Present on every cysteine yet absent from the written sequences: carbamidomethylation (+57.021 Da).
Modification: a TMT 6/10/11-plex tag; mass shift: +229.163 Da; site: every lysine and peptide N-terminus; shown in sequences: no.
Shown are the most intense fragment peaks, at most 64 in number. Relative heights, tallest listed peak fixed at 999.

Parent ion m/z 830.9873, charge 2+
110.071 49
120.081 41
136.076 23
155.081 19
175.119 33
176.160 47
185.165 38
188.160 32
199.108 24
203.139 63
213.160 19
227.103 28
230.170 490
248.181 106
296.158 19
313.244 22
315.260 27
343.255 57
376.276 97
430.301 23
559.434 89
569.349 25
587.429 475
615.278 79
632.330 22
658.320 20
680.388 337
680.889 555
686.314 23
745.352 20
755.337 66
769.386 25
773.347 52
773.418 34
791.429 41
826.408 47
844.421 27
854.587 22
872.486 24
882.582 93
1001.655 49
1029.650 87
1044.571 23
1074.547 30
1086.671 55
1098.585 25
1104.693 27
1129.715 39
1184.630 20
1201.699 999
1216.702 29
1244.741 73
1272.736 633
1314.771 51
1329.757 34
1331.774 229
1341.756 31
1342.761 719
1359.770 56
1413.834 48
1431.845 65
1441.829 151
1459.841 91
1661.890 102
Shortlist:
1) KPPTFGDASVIA (99%)
Modified residues: only the fixed ones; Calculated monoisotopic mass: 1659.9602 Da; Intensity explained: 66%; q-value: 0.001; Protein match: ATP synthase F(1) complex subunit gamma, mitochondrial (ATP5F1C, P36542); Protein's organism: Homo sapiens; Neutral mass: 1659.960 Da
Matched peaks: 120.081 -> F immonium; 185.165 -> int(VI-CO); 199.108 -> int(PT); 203.139 -> y2; 213.160 -> int(VI); 230.170 -> tag ion; 296.158 -> int(PPT); 559.434 -> a1; 587.429 -> b1; 615.278 -> int(PPTFGD); 632.330 -> y7; 680.388 -> b9++; 680.889 -> b9++ isotope; 854.587 -> a4; 882.582 -> b4; 1001.655 -> a5; 1029.650 -> b5; 1074.547 -> y11; 1086.671 -> b6; 1201.699 -> b7; 1244.741 -> a8; 1272.736 -> b8; 1331.774 -> a9; 1341.756 -> b9-H2O; 1359.770 -> b9

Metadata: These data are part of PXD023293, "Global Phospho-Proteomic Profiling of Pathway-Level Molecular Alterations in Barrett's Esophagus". Derived from Homo sapiens. Sample conditions: material: esophageal biopsy; multiplexed: Barrett's esophagus, paired adjacent normal and non-Barrett's control biopsies. Digestion of the proteins employed trypsin. Acquisition instrument: Q Exactive HF-X. Processing: isotope clusters collapsed and converted to charge 1; other peaks left as measured.